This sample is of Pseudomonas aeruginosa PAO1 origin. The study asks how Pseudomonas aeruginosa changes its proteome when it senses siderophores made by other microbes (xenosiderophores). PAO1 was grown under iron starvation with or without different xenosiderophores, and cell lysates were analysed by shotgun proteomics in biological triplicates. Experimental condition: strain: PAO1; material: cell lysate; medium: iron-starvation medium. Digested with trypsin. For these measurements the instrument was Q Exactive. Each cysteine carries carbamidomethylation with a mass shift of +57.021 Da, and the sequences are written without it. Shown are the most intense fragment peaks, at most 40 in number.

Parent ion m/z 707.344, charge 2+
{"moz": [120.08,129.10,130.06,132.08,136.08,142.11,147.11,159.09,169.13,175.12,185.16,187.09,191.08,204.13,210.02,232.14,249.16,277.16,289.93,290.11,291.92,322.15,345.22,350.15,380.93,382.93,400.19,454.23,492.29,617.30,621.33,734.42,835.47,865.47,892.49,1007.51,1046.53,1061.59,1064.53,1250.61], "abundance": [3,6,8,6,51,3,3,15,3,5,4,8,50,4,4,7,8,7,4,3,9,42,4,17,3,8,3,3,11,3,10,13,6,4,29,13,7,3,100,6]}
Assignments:
175.12: y1
232.14: y2
345.22: y3
492.29: y4
621.33: y5
734.42: y6
835.47: y7
892.49: y8
1007.51: y9
1064.53: y10
1250.61: y11
350.15: b2
1046.53: y10-18
617.30: y11-17^2+
322.15: a2
120.08: imm. F
136.08: imm. Y
159.09: imm. W
Proposed sequence: YWGDGTLEFLGR
ID confidence: 99%
Modified residues: none; Intensity explained: 69%; Backbone bonds with an ion: 11 of 11; Source protein: Pyochelin synthetase PchE (pchE, G3XCV2); Location: 931-942; Neutral mass: 1412.673 Da; Order not fixed by the main ion series: none